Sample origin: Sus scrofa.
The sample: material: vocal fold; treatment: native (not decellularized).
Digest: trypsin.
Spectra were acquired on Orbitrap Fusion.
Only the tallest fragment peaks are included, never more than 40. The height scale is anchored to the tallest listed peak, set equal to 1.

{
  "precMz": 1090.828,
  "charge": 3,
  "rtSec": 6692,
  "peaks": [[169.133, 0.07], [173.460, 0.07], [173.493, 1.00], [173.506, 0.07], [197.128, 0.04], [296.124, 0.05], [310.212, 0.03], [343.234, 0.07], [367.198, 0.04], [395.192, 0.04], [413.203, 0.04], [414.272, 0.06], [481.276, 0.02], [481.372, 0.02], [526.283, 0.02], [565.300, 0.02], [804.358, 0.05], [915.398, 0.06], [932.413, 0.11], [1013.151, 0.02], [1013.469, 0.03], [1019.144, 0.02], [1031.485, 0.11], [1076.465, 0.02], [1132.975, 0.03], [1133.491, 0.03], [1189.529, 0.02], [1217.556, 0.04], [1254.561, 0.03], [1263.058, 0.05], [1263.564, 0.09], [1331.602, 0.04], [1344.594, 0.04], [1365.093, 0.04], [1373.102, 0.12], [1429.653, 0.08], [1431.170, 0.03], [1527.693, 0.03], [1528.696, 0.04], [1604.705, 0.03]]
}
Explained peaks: [(169.13, "internal PV-CO"), (197.13, "internal PV"), (296.12, "b_3-H2O"), (310.21, "internal PVL"), (343.23, "y_3"), (395.19, "b_4-H2O"), (413.20, "b_4"), (414.27, "y_4"), (526.28, "b_5"), (565.30, "b_6-H2O"), (804.36, "y_7"), (915.40, "y_8-NH3"), (932.41, "y_8"), (1013.47, "y_9-H2O"), (1031.49, "y_9"), (1132.98, "y_19²⁺"), (1189.53, "y_20²⁺"), (1217.56, "y_10"), (1254.56, "y_21-NH3²⁺"), (1263.06, "y_21²⁺"), (1263.56, "y_21²⁺ iso1"), (1331.60, "y_11"), (1344.59, "y_22²⁺"), (1373.10, "y_23²⁺"), (1429.65, "y_24²⁺"), (1527.69, "y_26²⁺"), (1604.71, "y_14")]
Matches:
1. ESPVLGYFIDRC[Carboxymethyl]EVGTDNWVQC[Carboxymethyl]NDAPVK - 99%
PTMs: carboxymethylation on C12 and carboxymethylation on C22
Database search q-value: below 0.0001